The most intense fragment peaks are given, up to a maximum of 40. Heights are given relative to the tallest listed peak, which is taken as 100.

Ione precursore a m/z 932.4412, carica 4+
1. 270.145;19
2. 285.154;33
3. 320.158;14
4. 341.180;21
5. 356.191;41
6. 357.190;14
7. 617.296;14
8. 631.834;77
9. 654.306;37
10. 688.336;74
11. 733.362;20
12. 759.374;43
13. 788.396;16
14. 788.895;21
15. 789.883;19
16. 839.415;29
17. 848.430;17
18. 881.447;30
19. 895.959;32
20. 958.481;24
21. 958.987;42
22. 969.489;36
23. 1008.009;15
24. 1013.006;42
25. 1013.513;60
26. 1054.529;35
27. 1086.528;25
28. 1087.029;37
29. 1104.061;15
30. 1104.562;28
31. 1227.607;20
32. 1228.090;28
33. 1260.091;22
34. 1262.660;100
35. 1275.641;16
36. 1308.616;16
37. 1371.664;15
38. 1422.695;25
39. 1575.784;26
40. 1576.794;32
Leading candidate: (+57.02)-INAFNAAYGTESC(+57.02)VM(+15.99)SFIVNRPSNEPGFYLER [0.40]
Measured neutral mass: 3725.736 Da
Peak labels: 285.154: b2, 356.191: b3, 617.296: b5, 688.336: b6, 759.374: b7, 789.883: y13^2+, 839.415: y14^2+, 881.447: y7, 895.959: y15^2+, 969.489: y16^2+, 1013.006: y17^2+, 1013.513: y17^2+ isotope, 1054.529: y18-64^2+, 1086.528: y18^2+, 1087.029: y18^2+ isotope, 1308.616: y11

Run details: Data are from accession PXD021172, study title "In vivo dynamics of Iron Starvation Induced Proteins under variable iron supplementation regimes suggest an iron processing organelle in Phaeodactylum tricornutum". Sample species: Phaeodactylum tricornutum. Proteolysis was carried out with trypsin. The mass spectrometer was Q Exactive Plus.